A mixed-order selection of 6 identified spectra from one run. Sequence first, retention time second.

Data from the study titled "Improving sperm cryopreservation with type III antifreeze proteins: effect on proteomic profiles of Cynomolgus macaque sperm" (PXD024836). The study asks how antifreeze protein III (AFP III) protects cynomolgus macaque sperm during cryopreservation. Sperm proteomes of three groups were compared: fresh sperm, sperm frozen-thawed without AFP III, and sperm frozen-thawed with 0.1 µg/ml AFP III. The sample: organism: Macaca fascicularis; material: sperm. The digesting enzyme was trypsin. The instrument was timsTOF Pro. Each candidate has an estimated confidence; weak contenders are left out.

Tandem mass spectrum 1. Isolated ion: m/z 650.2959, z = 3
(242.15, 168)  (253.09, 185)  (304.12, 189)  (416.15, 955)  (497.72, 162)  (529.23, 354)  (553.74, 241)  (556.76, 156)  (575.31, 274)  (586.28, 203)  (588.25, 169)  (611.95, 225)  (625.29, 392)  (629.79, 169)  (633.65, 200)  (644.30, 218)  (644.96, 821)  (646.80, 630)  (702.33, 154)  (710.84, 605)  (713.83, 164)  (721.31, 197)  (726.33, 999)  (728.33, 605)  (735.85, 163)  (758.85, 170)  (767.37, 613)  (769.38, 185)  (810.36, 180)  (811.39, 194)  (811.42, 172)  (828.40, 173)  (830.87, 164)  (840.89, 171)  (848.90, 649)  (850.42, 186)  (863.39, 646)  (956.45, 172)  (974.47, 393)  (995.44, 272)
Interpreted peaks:
242.15 LQ internal
253.09 b2
416.15 b3
497.72 y8++
529.23 b4
611.95 y15+++
625.29 y5
644.30 precursor-H2O+++
646.80 y11++
702.33 y12-NH3++
710.84 y12++
726.33 y6
728.33 b6
758.85 y13-NH3++
767.37 y13++
810.36 b7-NH3
848.90 y14++
863.39 y7
Putative peptide: DHYLQAVQMHTEFSSR 0.99
Elution time: 28.5 minutes

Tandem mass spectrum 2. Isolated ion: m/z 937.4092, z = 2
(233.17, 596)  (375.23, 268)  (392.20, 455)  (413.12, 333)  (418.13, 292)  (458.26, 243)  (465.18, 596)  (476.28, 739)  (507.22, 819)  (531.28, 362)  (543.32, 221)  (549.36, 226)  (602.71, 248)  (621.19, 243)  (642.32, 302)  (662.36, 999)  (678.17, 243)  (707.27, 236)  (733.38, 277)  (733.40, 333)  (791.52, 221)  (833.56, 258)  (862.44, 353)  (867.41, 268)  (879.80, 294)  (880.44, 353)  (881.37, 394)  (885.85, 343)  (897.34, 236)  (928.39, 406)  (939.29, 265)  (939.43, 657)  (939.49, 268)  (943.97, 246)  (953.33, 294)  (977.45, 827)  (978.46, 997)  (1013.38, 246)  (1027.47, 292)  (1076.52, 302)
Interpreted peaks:
233.17 a2
375.23 y3
392.20 b3
458.26 y4-H2O
476.28 y4
507.22 b4
662.36 y5
733.40 y6
862.44 y7
897.34 b7
928.39 precursor-H2O++
977.45 y8
978.46 y8 iso1
1076.52 y9
Putative peptide: LFMDC[+57.0215]MVDEAWTISR 0.99
Elution time: 74.2 minutes

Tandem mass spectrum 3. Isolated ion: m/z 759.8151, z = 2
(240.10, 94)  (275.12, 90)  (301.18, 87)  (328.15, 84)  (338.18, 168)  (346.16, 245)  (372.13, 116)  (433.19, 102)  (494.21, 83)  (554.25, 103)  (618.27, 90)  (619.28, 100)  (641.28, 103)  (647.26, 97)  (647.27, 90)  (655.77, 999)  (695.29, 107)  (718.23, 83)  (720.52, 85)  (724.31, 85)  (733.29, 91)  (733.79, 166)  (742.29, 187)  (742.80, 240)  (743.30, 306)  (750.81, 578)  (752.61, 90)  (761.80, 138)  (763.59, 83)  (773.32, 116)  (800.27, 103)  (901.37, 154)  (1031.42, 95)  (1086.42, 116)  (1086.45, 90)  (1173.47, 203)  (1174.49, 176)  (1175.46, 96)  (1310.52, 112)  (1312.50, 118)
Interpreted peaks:
275.12 HH internal
328.15 b3-H2O
338.18 y2
346.16 b3
433.19 b4
554.25 y4
618.27 b6
641.28 y5
647.26 y11-NH3++
655.77 y11++
724.31 y12++
750.81 precursor-H2O++
901.37 y7
1086.45 y9
1173.47 y10
1310.52 y11
Putative peptide: AHHSGQEMSSEYR 0.99
Elution time: 3.9 minutes

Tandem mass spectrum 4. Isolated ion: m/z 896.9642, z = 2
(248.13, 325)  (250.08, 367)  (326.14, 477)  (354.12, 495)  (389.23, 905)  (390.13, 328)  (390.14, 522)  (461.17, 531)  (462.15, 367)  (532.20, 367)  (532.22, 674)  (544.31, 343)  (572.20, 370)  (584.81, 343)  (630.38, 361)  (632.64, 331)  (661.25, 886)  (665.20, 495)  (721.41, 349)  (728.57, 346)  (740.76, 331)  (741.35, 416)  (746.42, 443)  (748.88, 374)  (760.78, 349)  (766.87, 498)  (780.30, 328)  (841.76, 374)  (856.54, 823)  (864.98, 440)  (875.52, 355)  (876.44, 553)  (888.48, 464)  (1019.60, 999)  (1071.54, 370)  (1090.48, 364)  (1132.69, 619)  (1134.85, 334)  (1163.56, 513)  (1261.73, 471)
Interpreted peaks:
389.23 y3
390.14 b3
461.17 b4
532.22 b5
630.38 y5
661.25 b6
856.54 y7
864.98 precursor-CH4SO++
888.48 precursor-NH3++
1019.60 y8
1132.69 y9
1163.56 b10
1261.73 y10
Putative peptide: M[+15.9949]NQAAELYLIQIIEK 0.99
Elution time: 72.7 minutes

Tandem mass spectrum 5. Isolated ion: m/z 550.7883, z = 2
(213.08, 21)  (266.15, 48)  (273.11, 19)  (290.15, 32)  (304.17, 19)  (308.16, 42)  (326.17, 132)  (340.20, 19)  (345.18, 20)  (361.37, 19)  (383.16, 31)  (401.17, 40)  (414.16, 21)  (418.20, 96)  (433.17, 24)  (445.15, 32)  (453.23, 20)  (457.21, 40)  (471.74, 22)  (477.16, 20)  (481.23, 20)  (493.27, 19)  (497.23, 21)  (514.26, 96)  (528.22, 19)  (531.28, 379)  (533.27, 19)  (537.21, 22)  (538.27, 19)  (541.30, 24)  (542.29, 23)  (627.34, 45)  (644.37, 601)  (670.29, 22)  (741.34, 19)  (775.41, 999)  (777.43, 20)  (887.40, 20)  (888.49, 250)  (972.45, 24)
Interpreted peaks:
266.15 y4++
273.11 y2-NH3
308.16 b3-H2O
326.17 b3
401.17 y3-NH3
418.20 y3
457.21 b4
493.27 y8++
514.26 y4-NH3
531.28 y4
627.34 y5-NH3
644.37 y5
775.41 y6
888.49 y7
Putative peptide: DPIMILQDR 0.99
Elution time: 40.8 minutes

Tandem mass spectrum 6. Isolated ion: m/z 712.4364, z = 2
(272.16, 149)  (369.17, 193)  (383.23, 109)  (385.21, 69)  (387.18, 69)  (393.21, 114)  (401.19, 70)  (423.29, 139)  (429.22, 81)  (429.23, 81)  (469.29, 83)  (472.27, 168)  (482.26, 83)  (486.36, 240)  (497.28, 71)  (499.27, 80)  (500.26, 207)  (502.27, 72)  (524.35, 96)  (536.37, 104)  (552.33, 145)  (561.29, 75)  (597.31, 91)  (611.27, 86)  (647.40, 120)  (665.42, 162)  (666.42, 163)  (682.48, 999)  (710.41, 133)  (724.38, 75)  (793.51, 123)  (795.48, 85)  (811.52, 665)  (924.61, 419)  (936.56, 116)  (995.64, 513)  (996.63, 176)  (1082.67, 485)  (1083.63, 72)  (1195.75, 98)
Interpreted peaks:
272.16 LSA internal
387.18 DLSA internal
423.29 PVLL internal
429.23 b4
472.27 a5
482.26 b5-H2O
486.36 y4
500.26 b5
536.37 PVLLI internal
682.48 y6
724.38 b7-H2O
793.51 y7-H2O
811.52 y7
924.61 y8
995.64 y9
1082.67 y10
1195.75 y11
Putative peptide: LDLSALEPVLLIK 0.99
Elution time: 81.4 minutes